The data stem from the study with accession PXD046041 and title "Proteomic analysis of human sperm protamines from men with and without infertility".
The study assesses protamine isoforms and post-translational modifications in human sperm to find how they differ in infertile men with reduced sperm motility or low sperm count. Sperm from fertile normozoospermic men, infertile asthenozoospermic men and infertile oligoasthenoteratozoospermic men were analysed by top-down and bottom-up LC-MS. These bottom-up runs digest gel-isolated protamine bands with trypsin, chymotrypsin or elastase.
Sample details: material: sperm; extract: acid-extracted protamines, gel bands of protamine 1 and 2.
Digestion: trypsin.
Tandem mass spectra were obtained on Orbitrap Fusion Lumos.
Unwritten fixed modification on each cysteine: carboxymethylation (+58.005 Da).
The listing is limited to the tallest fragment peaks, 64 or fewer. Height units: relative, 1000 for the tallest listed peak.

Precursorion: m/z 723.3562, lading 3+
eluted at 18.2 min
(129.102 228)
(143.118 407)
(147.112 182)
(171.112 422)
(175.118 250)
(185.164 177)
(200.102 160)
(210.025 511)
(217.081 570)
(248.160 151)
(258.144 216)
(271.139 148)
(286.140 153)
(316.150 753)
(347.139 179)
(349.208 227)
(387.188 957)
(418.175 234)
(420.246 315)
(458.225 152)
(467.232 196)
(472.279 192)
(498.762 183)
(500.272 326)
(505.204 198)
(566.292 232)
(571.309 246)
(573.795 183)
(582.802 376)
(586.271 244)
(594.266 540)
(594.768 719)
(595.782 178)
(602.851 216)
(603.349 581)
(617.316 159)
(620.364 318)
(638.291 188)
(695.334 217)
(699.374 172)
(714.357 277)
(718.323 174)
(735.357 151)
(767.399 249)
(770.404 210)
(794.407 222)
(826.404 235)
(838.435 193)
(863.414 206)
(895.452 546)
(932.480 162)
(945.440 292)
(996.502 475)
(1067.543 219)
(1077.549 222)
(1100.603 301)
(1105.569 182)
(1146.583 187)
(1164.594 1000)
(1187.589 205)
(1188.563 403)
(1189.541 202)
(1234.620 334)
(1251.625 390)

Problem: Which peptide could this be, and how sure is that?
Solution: TDVAIAGAAM[+15.9949]SPATGAM[+15.9949]SIATTK
Reliability: high
Also possible: none

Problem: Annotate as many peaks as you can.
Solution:
129.102  y1-H2O
143.118  int. VA-CO
147.112  y1
171.112  int. VA
200.102  int. AGA
217.081  b2
248.160  y2
271.139  int. AGAA
286.140  int. DVA
316.150  b3
347.139  int. GAAM[+15.9949]
349.208  y3
387.188  b4
420.246  y4
472.279  a5
498.762  y10 2+
500.272  b5
571.309  b6
573.795  y12-H2O 2+
582.802  y12 2+
617.316  y13-H2O 2+
620.364  y6
699.374  b8
735.357  y15 2+
767.399  y7
770.404  b9
838.435  y8
895.452  y9
996.502  y10
1067.543  y11
1100.603  y12-CH4SO
1146.583  y12-H2O
1164.594  y12
1251.625  y13

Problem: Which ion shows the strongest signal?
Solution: That peak, m/z 1164.594, is y12: the last 12 residues (PATGAMSIATTK), charge 1+.